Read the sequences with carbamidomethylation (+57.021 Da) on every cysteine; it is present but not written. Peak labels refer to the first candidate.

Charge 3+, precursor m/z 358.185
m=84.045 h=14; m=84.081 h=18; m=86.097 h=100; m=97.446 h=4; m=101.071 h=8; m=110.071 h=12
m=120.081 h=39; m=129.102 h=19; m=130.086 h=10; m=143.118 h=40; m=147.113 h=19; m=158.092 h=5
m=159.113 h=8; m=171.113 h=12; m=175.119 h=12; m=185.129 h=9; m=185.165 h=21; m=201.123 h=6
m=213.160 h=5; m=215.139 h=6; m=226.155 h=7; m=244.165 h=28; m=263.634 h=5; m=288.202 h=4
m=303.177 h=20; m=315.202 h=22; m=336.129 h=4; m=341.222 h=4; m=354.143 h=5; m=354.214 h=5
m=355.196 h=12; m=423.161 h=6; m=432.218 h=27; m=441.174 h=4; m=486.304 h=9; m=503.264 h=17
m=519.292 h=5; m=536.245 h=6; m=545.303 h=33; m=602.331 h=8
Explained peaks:
m/z 86.097: immonium L/I
m/z 120.081: immonium F
m/z 244.165: y2
m/z 129.102: y1-H2O
m/z 147.113: y1
m/z 84.081: immonium K-NH3
m/z 84.045: immonium E-H2O
m/z 110.071: immonium H
m/z 355.196: y3-NH3
m/z 130.086: y1-NH3
m/z 101.071: immonium Q
m/z 226.155: y2-H2O
m/z 201.123: internal SL
m/z 536.245: b5-H2O
m/z 423.161: b4-H2O
m/z 354.214: y3-H2O
m/z 354.143: b3
m/z 519.292: y4
m/z 441.174: b4
m/z 336.129: b3-H2O
Likeliest peptide: SEHSLFQPK (99%)
Molecular formula: C48H73N13O15
Intensity explained: 55%
Bonds covered: 5 of 8
Protein match: Neuron navigator 1 (Nav1, Q8CH77)
Protein's organism: Mus musculus
Measured neutral mass: 1071.533 Da

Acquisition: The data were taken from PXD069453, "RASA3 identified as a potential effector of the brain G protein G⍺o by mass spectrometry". Sample source (organism): Mus musculus. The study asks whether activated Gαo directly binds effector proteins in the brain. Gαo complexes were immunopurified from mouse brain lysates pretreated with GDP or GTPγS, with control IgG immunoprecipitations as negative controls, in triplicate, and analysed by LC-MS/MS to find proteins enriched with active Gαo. Sample conditions: material: whole brain lysate immunoprecipitate; treatment: anti-Gαo IP, GDP; dose: 100 µM nucleotide; extract: gel plug in-gel tryptic digest. Protease for the digest: trypsin. Instrument used: Q Exactive Plus. Fragmentation used: HCD.